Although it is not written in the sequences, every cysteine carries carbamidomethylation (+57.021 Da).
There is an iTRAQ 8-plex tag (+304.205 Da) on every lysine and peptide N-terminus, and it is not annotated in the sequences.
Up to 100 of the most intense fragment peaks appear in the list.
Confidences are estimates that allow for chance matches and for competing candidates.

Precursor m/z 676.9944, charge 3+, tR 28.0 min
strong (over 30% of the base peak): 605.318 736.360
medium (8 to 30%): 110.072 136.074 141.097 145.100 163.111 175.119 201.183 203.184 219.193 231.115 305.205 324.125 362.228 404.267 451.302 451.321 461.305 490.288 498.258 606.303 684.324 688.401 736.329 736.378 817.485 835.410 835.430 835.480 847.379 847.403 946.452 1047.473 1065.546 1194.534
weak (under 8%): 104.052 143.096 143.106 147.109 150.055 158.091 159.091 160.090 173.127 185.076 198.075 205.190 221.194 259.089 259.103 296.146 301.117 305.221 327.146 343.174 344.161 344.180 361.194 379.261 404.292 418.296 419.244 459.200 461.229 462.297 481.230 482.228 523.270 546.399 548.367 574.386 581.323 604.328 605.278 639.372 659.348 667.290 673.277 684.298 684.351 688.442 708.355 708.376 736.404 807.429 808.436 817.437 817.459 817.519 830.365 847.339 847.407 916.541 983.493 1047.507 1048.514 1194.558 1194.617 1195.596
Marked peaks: y1 175.119 | y2 361.194 | y3 498.258 | y5 684.324 | y6 847.379 | y7 946.452 | y8 1047.507 | y9 1194.558 | b1 362.228 | b2 490.288 | b3 605.318 | b4 736.360 | b5 835.430 | y1-NH3 158.091 | y3-NH3 481.230 | y5-NH3 667.290 | y6-NH3 830.365 | b7-H2O 1065.546 | a2 462.297 | a5 807.429 | Imm-M 104.052 | Imm-H 110.072 | Imm-Y 136.074 | Imm-W 159.091
Sequence: GQDMVFTVYGEHWR, probability 99%
Modified residues: only the fixed ones | Elemental formula: C85[13C]7H133N24[15N]O25S | Mass error: -10.7 ppm | Intensity explained: 39% | Cleavages seen: 12 of 13 | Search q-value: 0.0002 | Stretches of unproven order: G10-E11

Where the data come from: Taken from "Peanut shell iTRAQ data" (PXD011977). Sample: Arachis hypogaea. Conditions of this sample: run type: fraction series; material: shell; extract: high-pH reversed-phase peptide fraction; itraq channels: mixed treatment conditions. The proteins had been digested by trypsin. The instrument in this experiment was TripleTOF 5600.